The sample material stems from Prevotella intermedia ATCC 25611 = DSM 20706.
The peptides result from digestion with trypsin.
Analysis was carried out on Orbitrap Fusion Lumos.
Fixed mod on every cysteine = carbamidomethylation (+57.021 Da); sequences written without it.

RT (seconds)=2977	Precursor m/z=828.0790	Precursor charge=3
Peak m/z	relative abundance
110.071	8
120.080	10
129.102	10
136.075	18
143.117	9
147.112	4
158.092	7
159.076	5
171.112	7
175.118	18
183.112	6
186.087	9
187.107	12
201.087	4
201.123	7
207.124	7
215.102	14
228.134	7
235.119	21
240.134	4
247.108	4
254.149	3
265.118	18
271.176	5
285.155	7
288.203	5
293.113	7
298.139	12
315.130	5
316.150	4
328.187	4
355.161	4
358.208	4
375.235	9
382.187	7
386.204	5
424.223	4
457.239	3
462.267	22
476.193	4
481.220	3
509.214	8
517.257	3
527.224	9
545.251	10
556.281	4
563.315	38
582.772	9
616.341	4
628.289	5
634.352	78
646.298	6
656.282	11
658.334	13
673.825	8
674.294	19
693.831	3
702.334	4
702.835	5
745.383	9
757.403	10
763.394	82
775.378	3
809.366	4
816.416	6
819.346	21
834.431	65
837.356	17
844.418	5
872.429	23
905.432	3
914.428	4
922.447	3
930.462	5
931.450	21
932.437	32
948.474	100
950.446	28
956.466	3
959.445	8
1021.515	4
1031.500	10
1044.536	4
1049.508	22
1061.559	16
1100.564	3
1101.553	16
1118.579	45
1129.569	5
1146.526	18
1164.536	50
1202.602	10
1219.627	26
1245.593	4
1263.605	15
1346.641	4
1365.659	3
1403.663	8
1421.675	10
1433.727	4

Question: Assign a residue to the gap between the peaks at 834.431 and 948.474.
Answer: They sit 114.043 apart, and that matches asparagine (N) (residue mass 114.043).

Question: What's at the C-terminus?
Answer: R, that is, arginine.

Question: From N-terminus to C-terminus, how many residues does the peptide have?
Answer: Number of residues: 22.

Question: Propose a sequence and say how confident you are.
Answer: EYPHFYLVDVTGLNAEATSSLR
Conf.: 99%

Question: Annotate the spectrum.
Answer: immonium H at 110.071, immonium F at 120.080, immonium Y at 136.075, internal GL-CO at 143.117, y1-NH3+ at 158.092, internal TG at 159.076, internal GL at 171.112, y1+ at 175.118, internal VT-H2O at 183.112, internal NA at 186.087, internal VD-CO at 187.107, internal AE at 201.087, internal VT at 201.123, internal PH-CO at 207.124, internal VD at 215.102, internal LN at 228.134, internal PH at 235.119, a2+ at 265.118, y2-NH3+ at 271.176, internal GLN at 285.155, y2+ at 288.203, b2+ at 293.113, internal DVT-H2O at 298.139, internal NAE at 315.130, internal DVT at 316.150, internal LVD at 328.187, y3-NH3+ at 358.208, y3+ at 375.235, internal PHF at 382.187, internal TGLN at 386.204, internal FYL at 424.223, y4+ at 462.267, b4-H2O+ at 509.214, b4+ at 527.224, internal YPHF at 545.251, y5+ at 563.315, b9++ at 582.772, y6-H2O+ at 616.341, y6+ at 634.352, a5+ at 646.298, b5-H2O+ at 656.282, internal PHFYL at 658.334, b11-H2O++ at 673.825, b5+ at 674.294, b12-H2O++ at 702.334, b12-H2O++ isotope at 702.835, y7-H2O+ at 745.383, internal PHFYLV at 757.403, y7+ at 763.394, a6+ at 809.366, y8-H2O+ at 816.416, b6-H2O+ at 819.346, y8+ at 834.431, b6+ at 837.356, a7+ at 922.447, y9-H2O+ at 930.462, y9-NH3+ at 931.450, b7-H2O+ at 932.437, y9+ at 948.474, b7+ at 950.446, a8+ at 1021.515, b8-H2O+ at 1031.500, y10-NH3+ at 1044.536, b8+ at 1049.508, y10+ at 1061.559, y11-H2O+ at 1100.564, y11-NH3+ at 1101.553, y11+ at 1118.579, b9-H2O+ at 1146.526, b9+ at 1164.536, y12-NH3+ at 1202.602, y12+ at 1219.627, b10-H2O+ at 1245.593, b10+ at 1263.605, b11-H2O+ at 1346.641, b12-H2O+ at 1403.663, b12+ at 1421.675, y14+ at 1433.727

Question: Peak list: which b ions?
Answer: b2, b4, b5, b6, b7, b8, b9, b10 and b12.

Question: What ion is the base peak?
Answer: The peak at m/z 948.474 is the ion y9+, which here means the last 9 residues (NAEATSSLR), charge 1+.